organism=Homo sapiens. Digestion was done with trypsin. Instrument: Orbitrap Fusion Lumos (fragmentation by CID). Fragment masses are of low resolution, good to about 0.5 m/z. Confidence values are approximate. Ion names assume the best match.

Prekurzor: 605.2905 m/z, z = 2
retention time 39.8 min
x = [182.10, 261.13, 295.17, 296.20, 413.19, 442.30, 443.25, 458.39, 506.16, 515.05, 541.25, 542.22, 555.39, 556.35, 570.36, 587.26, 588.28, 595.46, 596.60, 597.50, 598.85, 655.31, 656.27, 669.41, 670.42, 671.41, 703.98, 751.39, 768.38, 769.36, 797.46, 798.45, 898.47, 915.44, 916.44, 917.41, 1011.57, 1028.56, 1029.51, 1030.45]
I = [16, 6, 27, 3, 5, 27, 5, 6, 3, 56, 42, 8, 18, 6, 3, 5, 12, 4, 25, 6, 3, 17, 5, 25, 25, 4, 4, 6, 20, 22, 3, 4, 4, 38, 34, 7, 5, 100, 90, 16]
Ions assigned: 182.10 = y1 +Y, 295.17 = y2 +I, 442.30 = y3 +F, 555.39 = y4 +L, 669.41 = y5 +N, 797.46 = y7 +GA, 413.19 = b4, 541.25 = b6 +GA, 655.31 = b7 +N, 768.38 = b8 +L, 915.44 = b9 +F, 1028.56 = b10 +I, 751.39 = b8-NH3, 898.47 = b9-NH3, 1011.57 = b10-NH3, 596.60 = prec-H2O++, 443.25 = y3 iso1, 542.22 = b6 iso1, 556.35 = y4 iso1, 656.27 = b7 iso1
Plausible peptides:
#1 EGPEGANLFIY | 99%
Monoisotopic mass: 1208.5714 Da
Precursor mass error: -4.1 ppm
Explained intensity: 56%
Backbone bonds with an ion: 6 of 10
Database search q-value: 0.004
Precursor neutral mass: 1208.566 Da
Residues whose order the peaks leave open: E1-E4, G5-A6